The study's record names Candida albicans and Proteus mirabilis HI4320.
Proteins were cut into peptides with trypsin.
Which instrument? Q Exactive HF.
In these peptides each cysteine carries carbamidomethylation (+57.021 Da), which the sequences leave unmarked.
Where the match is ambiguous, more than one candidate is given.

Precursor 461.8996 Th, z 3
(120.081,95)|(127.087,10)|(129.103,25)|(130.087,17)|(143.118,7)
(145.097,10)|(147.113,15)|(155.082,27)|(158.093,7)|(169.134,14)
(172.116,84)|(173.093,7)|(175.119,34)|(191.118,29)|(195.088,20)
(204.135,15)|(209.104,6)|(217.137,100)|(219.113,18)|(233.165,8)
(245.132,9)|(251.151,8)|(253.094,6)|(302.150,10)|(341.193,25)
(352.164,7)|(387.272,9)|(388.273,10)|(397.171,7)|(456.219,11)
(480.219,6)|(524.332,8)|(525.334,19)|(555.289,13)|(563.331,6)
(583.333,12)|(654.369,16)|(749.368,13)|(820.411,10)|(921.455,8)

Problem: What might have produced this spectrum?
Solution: MIFATAGHVDHGK
Confidence: high

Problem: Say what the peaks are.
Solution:
mz,ion
120.081,F immonium
129.103,y1-H2O
130.087,y1-NH3
145.097,int(AT-CO)
147.113,y1
155.082,int(AT-H2O)
173.093,int(AT)
191.118,int(FA-CO)
195.088,int(GH)
204.135,y2
217.137,a2
219.113,int(FA)
245.132,b2
253.094,int(DH)
341.193,y3
352.164,int(HVD)
456.219,y4
555.289,y5
749.368,y7
820.411,y8
921.455,y9

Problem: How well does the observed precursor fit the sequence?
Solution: The calculated m/z equals 461.8994; accordingly, the error equals +0.3 ppm.

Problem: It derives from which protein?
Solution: Selenocysteine-specific elongation factor (selB, B4F0R9, Proteus mirabilis), residues 1 to 13.

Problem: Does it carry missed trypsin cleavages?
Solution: The peptide contains none.

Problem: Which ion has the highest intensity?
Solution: The peak at m/z 217.137 is the ion a2, which here means the first 2 residues (MI), charge 1+, minus CO.